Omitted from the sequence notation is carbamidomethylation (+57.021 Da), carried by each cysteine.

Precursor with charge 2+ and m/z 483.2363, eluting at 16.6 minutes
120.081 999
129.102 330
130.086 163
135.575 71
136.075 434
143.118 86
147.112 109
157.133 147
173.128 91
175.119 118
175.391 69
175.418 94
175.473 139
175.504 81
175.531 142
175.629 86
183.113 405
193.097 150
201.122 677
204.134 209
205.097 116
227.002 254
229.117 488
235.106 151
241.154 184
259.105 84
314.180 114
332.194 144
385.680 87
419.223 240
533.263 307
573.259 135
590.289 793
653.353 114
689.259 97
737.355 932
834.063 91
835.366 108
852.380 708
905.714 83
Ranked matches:
  LDFGNSQGK: confident, 99%
Modifications: none
Elemental formula: C41H64N12O15
Calculated mass: 964.4614 Da
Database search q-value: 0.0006
Source protein: Gamma-glutamylcyclotransferase (GGCT, O75223)
Protein positions: 51-59
Stretches of unproven order: none
Annotated peaks:
y1 +K 147.112
y2 +G 204.134
y3 +Q 332.194
y4 +S 419.223
y5 +N 533.263
y6 +G 590.289
y7 +F 737.355
y8 +D 852.380
b2 +LD 229.117
y1-18 129.102
y1-17 130.086
y3-18 314.180
y6-17 573.259
a2 201.122
FG internal 205.097
GNS internal 259.105
Imm-F 120.081

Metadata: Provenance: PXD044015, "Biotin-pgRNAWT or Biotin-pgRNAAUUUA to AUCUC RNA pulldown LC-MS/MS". The specimen is from Homo sapiens. Proteolysis was carried out with trypsin. Data were collected with HCD fragmentation on Orbitrap Exploris 480.